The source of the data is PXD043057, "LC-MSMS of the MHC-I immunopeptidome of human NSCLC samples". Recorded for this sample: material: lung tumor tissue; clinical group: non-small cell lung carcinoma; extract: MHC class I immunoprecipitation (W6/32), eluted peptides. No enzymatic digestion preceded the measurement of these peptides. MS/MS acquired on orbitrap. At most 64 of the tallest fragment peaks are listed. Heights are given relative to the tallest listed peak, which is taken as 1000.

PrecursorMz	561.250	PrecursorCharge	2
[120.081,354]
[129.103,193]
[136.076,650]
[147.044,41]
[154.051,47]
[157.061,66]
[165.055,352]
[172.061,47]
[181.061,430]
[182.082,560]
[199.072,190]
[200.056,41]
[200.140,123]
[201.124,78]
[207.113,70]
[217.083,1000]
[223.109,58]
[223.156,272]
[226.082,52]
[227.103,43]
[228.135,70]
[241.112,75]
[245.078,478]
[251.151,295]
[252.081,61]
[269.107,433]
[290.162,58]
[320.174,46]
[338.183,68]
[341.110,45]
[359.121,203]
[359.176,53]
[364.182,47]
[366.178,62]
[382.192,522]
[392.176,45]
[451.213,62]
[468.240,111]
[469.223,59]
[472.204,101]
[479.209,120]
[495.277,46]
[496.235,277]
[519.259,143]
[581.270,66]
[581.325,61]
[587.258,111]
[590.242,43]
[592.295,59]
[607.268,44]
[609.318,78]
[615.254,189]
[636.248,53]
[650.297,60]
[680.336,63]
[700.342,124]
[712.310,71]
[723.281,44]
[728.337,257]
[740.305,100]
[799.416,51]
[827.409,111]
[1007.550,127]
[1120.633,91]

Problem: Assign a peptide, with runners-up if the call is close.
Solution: DENLMHISY
Assignment confidence: very high
Lower-ranked matches: none in contention

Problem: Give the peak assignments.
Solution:
Imm-Y	136.076
y1	182.082
a2	217.083
b2	245.078
HIS-H2O internal	320.174
HIS internal	338.183
b3-H2O	341.110
b3	359.121
NLM internal	359.176
LMH internal	382.192
MHIS internal	469.223
b4	472.204
LMHI internal	495.277
NLMH internal	496.235
y4	519.259
y5	650.297
a6	712.310
b6-NH3	723.281
b6	740.305

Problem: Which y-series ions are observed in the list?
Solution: y1, y4 and y5.

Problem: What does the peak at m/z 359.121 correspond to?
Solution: The signal at m/z 359.121 is annotated b3: the first 3 residues (DEN), charge 1+.